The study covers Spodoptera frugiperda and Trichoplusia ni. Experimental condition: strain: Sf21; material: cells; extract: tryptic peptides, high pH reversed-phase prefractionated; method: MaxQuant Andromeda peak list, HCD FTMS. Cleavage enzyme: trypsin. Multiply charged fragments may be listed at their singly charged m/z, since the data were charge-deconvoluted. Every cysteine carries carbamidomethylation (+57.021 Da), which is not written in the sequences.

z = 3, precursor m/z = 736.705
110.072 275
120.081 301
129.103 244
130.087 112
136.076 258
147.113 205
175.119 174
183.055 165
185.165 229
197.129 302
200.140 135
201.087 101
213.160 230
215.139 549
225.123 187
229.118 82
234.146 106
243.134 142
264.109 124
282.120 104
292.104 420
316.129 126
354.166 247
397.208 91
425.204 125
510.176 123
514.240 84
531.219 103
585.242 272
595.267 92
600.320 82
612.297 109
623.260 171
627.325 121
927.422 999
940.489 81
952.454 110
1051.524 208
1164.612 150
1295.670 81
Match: ELEALGYHGVLVPW(diox)SQYSK (40%)
Assigned peaks: y1 at 147.113, y2 at 234.146, y3 at 397.208, y5 at 612.297, y7 at 927.422, y11 at 1295.670, b2 at 243.134, y1-H2O at 129.103, y1-NH3 at 130.087, y5-NH3 at 595.267, b2-H2O at 225.123, b3-H2O at 354.166, b4-H2O at 425.204, b9-H2O at 952.454, b10-H2O at 1051.524, b11-H2O at 1164.612, a2 at 215.139, int. VL-CO at 185.165, int. VP at 197.129, int. EA at 201.087, int. VL at 213.160, int. PW(diox) at 316.129, int. PW(diox)SQ at 531.219, H immonium at 110.072, Y immonium at 136.076